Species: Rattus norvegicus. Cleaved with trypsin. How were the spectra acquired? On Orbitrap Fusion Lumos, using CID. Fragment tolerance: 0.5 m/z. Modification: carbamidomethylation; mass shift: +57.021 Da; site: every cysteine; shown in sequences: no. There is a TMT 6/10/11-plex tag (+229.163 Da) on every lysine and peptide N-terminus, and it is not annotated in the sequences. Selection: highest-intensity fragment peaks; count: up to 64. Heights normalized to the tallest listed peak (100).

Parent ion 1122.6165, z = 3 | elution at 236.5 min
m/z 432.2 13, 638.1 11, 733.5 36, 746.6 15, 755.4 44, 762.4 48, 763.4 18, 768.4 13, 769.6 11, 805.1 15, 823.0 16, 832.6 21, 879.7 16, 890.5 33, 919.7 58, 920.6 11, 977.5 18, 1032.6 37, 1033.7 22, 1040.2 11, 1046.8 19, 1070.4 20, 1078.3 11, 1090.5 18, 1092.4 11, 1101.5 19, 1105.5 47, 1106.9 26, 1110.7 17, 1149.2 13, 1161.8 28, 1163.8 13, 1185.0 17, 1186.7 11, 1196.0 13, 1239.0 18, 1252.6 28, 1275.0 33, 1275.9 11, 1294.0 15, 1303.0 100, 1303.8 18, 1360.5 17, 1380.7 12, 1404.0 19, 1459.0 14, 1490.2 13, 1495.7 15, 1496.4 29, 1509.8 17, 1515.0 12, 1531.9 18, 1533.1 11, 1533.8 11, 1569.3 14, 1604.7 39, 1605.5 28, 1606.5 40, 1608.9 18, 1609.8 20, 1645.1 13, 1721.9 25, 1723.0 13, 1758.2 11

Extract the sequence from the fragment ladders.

The precursor has m/z 1122.6165 and charge 3+, which gives a neutral mass of 3364.828 Da.

With water plus a proton (19.018) as the starting point, the y ladder from the C-terminus reads:
y2 733.5: +714.5 = possibly K(+229.16) + K(+229.16)
y3 832.6: +99.1 = V
y4 919.7: +87.1 = S
y5 1032.6: +112.9 = L/I
y6 1161.8: +129.2 = E
y7 1275.0: +113.2 = L/I
y8 1404.0: +129.0 = E
y9 1531.9: +127.9 = Q
y10 1645.1: +113.2 = L/I
y11 1758.2: +113.1 = L/I
Difference between MH+ and the last y ion: 1607.6 = a gap that this step does not resolve

Stepping through the b ions from the N-terminus, beginning from a proton (1.007):
b2 432.2: +431.2 = possibly A + M, or D + S, or T + T, after taking off the terminal +229.16 (order not shown)
b 762.4: +330.2 = a gap that this step does not resolve
b 890.5: +128.1 = possibly Q, or A + G (order not shown)
b 977.5: +87.0 = S
b 1105.5: +128.0 = Q
b 1252.6: +147.1 = F
b 1380.7: +128.1 = Q
b 1509.8: +129.1 = E
b 1608.9: +99.1 = V
b 1721.9: +113.0 = L/I

Combined: (431.2 Da)(330.2 Da)(128.1 Da)SQFQEVLLQELELSV(714.5 Da). These steps give only the mass of each gap. I and L are not distinguished.

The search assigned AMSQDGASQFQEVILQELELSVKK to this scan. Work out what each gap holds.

431.2 = (tmt)-AM (calculated 431.241)
330.2 = SQD (calculated 330.118)
128.1 = GA (calculated 128.059)
714.5 = K(tmt)K(tmt) (calculated 714.516)
Calculated mass 3364.852 Da; observed 3364.828 Da.

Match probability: 0.99
Marked peaks: b2+ 432.2, y7++ 638.1, y2+ 733.5, b12++ 755.4, b5+ 762.4, b5+ 13C 763.4, b13++ 805.1, y3+ 832.6, y11++ 879.7, b7+ 890.5, y4+ 919.7, y4+ 13C 920.6, b8+ 977.5, y5+ 1032.6, y5+ 13C 1033.7, b17++ 1046.8, b9+ 1105.5, y6+ 1161.8, y17++ 1239.0, b10+ 1252.6, y7+ 1275.0, y7+ 13C 1275.9, y19++ 1303.0, y20++ 1360.5, b11+ 1380.7, y8+ 1404.0, y22-H2O++ 1459.0, b23++ 1495.7, b12+ 1509.8, y9+ 1531.9, y9+ 13C 1533.1, b13+ 1608.9, b13+ 13C 1609.8, y10+ 1645.1, b14+ 1721.9, b14+ 13C 1723.0, y11+ 1758.2